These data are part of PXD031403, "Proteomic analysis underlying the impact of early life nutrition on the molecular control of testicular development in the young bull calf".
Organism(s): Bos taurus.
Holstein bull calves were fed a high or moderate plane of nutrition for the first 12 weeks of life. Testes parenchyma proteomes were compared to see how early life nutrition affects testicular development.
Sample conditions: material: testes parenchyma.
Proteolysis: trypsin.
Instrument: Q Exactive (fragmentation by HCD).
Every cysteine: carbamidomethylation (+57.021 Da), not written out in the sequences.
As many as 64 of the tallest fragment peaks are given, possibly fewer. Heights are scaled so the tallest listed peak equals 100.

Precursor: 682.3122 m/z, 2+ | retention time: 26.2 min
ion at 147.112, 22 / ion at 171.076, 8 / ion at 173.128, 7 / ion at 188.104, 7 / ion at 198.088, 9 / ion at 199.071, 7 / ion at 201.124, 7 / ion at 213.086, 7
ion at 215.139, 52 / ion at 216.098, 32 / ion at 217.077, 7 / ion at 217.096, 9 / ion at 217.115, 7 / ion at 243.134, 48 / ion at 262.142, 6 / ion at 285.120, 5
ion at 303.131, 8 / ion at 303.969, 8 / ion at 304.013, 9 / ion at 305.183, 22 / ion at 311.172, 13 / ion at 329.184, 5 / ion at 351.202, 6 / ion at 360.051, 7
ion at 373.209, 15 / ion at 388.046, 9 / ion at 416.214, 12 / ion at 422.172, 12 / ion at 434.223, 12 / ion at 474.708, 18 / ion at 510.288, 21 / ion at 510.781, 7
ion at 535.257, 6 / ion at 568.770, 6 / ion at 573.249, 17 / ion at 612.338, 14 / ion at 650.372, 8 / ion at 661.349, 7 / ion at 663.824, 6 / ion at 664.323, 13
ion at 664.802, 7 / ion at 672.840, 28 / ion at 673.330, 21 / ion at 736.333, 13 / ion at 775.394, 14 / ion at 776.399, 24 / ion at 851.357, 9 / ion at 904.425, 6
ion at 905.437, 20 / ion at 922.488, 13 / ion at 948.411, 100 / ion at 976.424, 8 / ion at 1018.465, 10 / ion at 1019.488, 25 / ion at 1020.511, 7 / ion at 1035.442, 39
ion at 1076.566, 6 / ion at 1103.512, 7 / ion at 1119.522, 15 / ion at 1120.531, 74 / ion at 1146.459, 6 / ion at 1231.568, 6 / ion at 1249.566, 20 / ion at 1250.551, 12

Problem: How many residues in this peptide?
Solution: A total of 12 residues.

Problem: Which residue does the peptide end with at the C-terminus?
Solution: Residue: lysine (K).

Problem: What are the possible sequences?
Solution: LSQSPDSNLCDK (99%)

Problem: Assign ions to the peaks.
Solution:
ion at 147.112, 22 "y1" / ion at 171.076, 8 "n/a" / ion at 173.128, 7 "a2" / ion at 188.104, 7 "n/a" / ion at 198.088, 9 "n/a" / ion at 199.071, 7 "n/a" / ion at 201.124, 7 "b2" / ion at 213.086, 7 "n/a"
ion at 215.139, 52 "n/a" / ion at 216.098, 32 "n/a" / ion at 217.077, 7 "n/a" / ion at 217.096, 9 "n/a" / ion at 217.115, 7 "n/a" / ion at 243.134, 48 "n/a" / ion at 262.142, 6 "y2" / ion at 285.120, 5 "internal SQS-H2O"
ion at 303.131, 8 "internal SQS" / ion at 303.969, 8 "n/a" / ion at 304.013, 9 "n/a" / ion at 305.183, 22 "n/a" / ion at 311.172, 13 "b3-H2O" / ion at 329.184, 5 "b3" / ion at 351.202, 6 "n/a" / ion at 360.051, 7 "n/a"
ion at 373.209, 15 "n/a" / ion at 388.046, 9 "n/a" / ion at 416.214, 12 "b4" / ion at 422.172, 12 "y3" / ion at 434.223, 12 "n/a" / ion at 474.708, 18 "y8 2+" / ion at 510.288, 21 "n/a" / ion at 510.781, 7 "n/a"
ion at 535.257, 6 "y4" / ion at 568.770, 6 "n/a" / ion at 573.249, 17 "y10-H2O 2+" / ion at 612.338, 14 "n/a" / ion at 650.372, 8 "n/a" / ion at 661.349, 7 "n/a" / ion at 663.824, 6 "n/a" / ion at 664.323, 13 "n/a"
ion at 664.802, 7 "n/a" / ion at 672.840, 28 "n/a" / ion at 673.330, 21 "n/a" / ion at 736.333, 13 "y6" / ion at 775.394, 14 "n/a" / ion at 776.399, 24 "n/a" / ion at 851.357, 9 "y7" / ion at 904.425, 6 "n/a"
ion at 905.437, 20 "n/a" / ion at 922.488, 13 "n/a" / ion at 948.411, 100 "y8" / ion at 976.424, 8 "n/a" / ion at 1018.465, 10 "n/a" / ion at 1019.488, 25 "n/a" / ion at 1020.511, 7 "n/a" / ion at 1035.442, 39 "y9"
ion at 1076.566, 6 "n/a" / ion at 1103.512, 7 "n/a" / ion at 1119.522, 15 "n/a" / ion at 1120.531, 74 "n/a" / ion at 1146.459, 6 "y10-NH3" / ion at 1231.568, 6 "n/a" / ion at 1249.566, 20 "n/a" / ion at 1250.551, 12 "y11"
Further peaks fit a co-eluting peptide: IETNENNLESAK (2+), giving 243.134 b2; 305.183 y3; 434.223 y4; 661.349 y6; 775.394 y7